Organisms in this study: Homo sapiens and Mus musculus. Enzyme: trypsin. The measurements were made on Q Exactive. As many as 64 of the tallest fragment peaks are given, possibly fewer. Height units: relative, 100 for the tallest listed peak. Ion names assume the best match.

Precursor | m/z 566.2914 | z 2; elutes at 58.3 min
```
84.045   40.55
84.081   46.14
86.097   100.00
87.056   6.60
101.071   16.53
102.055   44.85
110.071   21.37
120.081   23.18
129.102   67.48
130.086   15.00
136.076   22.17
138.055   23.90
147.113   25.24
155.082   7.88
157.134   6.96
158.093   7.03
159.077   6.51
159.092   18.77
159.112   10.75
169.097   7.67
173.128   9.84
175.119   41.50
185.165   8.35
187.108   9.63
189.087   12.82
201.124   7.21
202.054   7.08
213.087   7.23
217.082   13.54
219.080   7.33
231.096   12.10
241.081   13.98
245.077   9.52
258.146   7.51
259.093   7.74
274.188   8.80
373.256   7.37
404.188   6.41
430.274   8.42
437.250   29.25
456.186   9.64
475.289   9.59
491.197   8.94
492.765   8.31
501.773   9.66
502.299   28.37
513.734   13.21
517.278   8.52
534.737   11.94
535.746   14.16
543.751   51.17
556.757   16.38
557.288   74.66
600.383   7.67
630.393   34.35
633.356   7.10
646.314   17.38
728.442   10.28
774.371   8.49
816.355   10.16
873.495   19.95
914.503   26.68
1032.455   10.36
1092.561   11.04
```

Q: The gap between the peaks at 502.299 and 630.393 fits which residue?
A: For a gap of 128.094, the match is lysine (K), with residue mass 128.095.

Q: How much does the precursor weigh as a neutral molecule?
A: Computed: 1130.568 Da. Method: (m/z − 1.00728) × 2.

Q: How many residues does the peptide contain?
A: Residues: 9.

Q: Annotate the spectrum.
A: E-H2O immonium (84.045), K-NH3 immonium (84.081), a1 (102.055), y1-NH3 (158.093), W immonium (159.092), y1 (175.119), a2 (231.096), b2-H2O (241.081), b2 (259.093), y2 (274.188), y3 (373.256), y7^2+ (437.250), y8-H2O^2+ (492.765), y8^2+ (501.773), y4 (502.299), prec-H2O^2+ (557.288), y5 (630.393), y7 (873.495)

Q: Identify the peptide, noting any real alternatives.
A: EEGWKEVVR
Match probability: 99%
Competing matches: n/a

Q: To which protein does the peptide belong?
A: Ankyrin repeat and KH domain-containing protein 1 (ANKHD1, Q8IWZ3, Homo sapiens), residues 1687 to 1695; the same sequence is also encoded elsewhere (other genes: 3).